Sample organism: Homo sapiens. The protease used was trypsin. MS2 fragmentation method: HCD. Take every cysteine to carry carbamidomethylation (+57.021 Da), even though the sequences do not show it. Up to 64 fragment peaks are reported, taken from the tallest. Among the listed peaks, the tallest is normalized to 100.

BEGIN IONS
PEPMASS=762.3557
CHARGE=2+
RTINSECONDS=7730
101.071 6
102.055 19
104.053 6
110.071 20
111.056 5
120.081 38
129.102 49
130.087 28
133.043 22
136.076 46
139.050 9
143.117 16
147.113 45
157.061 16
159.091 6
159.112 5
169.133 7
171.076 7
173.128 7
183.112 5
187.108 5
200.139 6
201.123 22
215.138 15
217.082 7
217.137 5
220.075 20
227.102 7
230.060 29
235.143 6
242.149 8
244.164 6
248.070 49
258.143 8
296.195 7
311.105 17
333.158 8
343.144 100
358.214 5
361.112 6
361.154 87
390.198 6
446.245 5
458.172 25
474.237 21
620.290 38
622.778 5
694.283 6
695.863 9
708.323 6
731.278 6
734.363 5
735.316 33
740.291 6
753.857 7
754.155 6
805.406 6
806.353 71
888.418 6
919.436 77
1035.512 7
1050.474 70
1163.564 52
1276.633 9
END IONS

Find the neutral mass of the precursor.
Mass (neutral) 1522.697 Da, computed as (m/z − 1.00728) × 2.

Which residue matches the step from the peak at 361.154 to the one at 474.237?
Measured gap 113.083 versus residue mass 113.084: a match to leucine or isoleucine (L/I).

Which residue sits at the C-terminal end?
Lysine, symbol K.

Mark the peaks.
  147.11 y1 +K
  390.20 y3 +NE
  620.29 y5 +TE
  735.32 y6 +D
  806.35 y7 +A
  919.44 y8 +L
  1050.47 y9 +M
  1163.56 y10 +L
  1276.63 y11 +I
  248.07 b2 +CS
  361.15 b3 +I
  474.24 b4 +L
  129.10 y1-H2O
  130.09 y1-NH3
  258.14 y2-H2O
  230.06 b2-H2O
  343.14 b3-H2O
  133.04 a1
  220.08 a2
  333.16 a3
  446.25 a4
  173.13 internal SI-CO
  183.11 internal SI-H2O
  201.12 internal SI
  217.08 internal DT
  358.21 internal ILM
  102.06 immonium E
  104.05 immonium M

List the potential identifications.
CSILMLADTENEK
Est. probability: 0.99

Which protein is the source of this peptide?
Serine/threonine-protein kinase MRCK alpha (CDC42BPA, Q5VT25), residues 1177 to 1189.